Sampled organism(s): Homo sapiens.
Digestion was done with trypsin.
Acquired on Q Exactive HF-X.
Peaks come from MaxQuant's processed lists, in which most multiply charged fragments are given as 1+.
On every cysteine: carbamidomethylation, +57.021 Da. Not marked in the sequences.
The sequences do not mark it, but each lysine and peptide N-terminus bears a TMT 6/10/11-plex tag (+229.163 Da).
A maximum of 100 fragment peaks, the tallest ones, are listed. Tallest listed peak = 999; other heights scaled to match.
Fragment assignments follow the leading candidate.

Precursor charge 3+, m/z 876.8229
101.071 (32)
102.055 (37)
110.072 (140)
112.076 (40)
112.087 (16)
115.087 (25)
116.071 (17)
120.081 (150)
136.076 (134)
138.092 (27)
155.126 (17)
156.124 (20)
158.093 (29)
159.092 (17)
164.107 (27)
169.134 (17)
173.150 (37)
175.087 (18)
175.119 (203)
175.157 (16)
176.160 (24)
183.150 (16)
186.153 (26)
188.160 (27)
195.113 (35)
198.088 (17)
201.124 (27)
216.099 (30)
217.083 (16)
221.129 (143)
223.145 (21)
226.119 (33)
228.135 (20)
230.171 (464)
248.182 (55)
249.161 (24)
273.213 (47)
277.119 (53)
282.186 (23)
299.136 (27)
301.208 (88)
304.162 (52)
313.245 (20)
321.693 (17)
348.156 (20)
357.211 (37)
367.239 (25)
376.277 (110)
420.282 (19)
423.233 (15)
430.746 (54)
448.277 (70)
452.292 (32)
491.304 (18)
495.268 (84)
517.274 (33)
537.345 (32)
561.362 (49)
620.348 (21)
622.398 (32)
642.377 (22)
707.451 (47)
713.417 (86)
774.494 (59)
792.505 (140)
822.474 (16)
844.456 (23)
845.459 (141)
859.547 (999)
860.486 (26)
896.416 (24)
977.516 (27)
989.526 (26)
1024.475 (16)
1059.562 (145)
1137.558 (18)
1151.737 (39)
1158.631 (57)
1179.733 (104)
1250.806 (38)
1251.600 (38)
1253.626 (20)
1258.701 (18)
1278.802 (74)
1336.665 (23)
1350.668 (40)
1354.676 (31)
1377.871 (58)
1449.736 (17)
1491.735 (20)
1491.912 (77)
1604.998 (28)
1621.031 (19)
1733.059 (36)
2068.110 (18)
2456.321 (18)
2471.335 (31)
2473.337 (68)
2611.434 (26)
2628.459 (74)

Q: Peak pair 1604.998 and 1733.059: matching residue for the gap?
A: The separation is 128.061, consistent with glutamine (Q) at residue mass 128.059.

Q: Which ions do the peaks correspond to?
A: y1 (175.119), y4 (517.274), y7 (896.416), y8 (1024.475), y9 (1137.558), y10 (1251.600), y11 (1350.668), y12 (1449.736), y15 (2068.110), b1 (301.208), b2 (448.277), b3 (561.362), b5 (822.474), b6 (1179.733), b7 (1278.802), b8 (1377.871), b9 (1491.912), b10 (1604.998), b11 (1733.059), y1-NH3 (158.093), a1 (273.213), a2 (420.282), a6 (1151.737), a7 (1250.806), parent (2628.459), imm Q (101.071), imm E (102.055), imm R-NH3 (112.087), imm F (120.081), imm Y (136.076), whole tag (230.171)

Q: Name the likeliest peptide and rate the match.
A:
1. AFLFNKVVNLQYSEVQDR - confident

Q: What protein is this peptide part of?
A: Protein yippee-like 5 (YPEL5, P62699), residues 42 to 59.